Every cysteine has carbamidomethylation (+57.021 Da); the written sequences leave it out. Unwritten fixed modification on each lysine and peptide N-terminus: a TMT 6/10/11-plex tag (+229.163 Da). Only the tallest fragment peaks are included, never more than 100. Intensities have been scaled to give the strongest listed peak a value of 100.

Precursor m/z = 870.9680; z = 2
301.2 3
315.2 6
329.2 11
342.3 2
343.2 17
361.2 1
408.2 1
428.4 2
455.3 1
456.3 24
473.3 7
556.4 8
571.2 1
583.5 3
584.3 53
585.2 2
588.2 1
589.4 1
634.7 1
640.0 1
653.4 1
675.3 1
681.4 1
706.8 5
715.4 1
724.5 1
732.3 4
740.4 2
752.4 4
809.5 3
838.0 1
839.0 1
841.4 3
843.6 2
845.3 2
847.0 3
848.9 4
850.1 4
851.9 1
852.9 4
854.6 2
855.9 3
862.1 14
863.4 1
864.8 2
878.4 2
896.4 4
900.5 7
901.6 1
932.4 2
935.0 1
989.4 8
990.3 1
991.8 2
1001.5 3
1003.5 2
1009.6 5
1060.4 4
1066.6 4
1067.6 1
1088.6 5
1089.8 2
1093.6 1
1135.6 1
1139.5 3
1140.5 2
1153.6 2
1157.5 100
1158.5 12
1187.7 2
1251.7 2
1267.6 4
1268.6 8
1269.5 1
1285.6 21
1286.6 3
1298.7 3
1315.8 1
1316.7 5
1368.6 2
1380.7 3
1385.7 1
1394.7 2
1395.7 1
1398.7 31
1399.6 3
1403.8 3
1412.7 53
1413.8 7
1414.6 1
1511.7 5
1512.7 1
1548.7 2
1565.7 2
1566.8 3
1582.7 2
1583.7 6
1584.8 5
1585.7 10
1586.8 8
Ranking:
1. LLQPAGSLGSYSYR (probable, 90%)
Molecular formula: C76[13C]4H126N19[15N]O23
Calculated mass: 1739.9409 Da
Mass error: -11.2 ppm
Share of listed intensity explained: 62%
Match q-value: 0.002
Specificity: one end was not made by the enzyme
Order taken from the database: none
Fragment ions:
315.2: a1
343.2: b1
428.4: a2
456.3: b2
556.4: a3
584.3: b3
585.2: b3 13C
675.3: y5
732.3: y6
752.4: b5
809.5: b6
862.1: precursor-H2O++
896.4: b7
932.4: y8
989.4: y9
990.3: y9 13C
1009.6: b8
1060.4: y10
1066.6: b9
1067.6: b9 13C
1139.5: y11-H2O
1153.6: b10
1157.5: y11
1158.5: y11 13C
1267.6: y12-H2O
1268.6: y12-NH3
1269.5: y12-NH3 13C
1285.6: y12
1286.6: y12 13C
1298.7: b11-H2O
1316.7: b11
1380.7: y13-H2O
1398.7: y13
1399.6: y13 13C
1403.8: b12
1566.8: b13

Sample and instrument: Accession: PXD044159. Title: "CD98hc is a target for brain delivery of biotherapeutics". Biological source: Homo sapiens. Proteolysis was carried out with trypsin. Fragmentation by CID; spectra measured on Orbitrap Fusion. Expect fragment mass errors of up to 0.5 m/z.